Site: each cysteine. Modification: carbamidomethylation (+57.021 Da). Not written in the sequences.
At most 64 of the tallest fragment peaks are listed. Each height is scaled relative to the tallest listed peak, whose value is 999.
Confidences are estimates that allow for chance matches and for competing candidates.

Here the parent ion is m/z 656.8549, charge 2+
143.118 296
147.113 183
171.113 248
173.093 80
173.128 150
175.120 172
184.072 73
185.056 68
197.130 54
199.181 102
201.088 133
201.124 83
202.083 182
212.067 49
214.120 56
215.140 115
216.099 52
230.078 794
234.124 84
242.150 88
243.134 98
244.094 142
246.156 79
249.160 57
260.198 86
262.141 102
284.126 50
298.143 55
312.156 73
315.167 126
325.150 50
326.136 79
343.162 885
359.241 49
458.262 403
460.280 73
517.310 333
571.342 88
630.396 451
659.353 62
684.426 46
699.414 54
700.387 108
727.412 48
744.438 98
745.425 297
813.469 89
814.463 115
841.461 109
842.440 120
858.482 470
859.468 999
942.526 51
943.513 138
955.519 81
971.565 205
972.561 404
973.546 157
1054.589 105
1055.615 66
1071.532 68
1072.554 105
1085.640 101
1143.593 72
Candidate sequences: {"GLAEEIELPVDK": 0.99}
Molecular formula: C58H97N13O21
Precursor error: +2.3 ppm
Cleavages seen: 9 of 11
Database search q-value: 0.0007
Neutral mass: 1311.695 Da
Order not shown by the fragments: G1-L2, P9-V10
Identified fragments:
458.262: y4
143.118: a2
171.113: b2
147.113: y1
700.387: y6
262.141: y2
813.469: y7
242.150: b3
571.342: y5
942.526: y8
Probable co-eluting peptide: NDLINNLGTIAR [z=2] - y1 175.120, b2 230.078, y2 246.156, b3 343.162, y3 359.241, y5 517.310, y6 630.396, y7 744.438, y8 858.482, y9 971.565

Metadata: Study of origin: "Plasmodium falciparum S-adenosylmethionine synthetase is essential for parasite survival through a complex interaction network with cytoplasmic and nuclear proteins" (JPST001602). Sample details: organism: Plasmodium falciparum; strain: NF54; extract: streptavidin pull-down of biotinylated proteins; method: nanoLC-MS/MS Orbitrap Exploris 480 DDA positive mode. enzyme=trypsin. How were the ions fragmented? By HCD.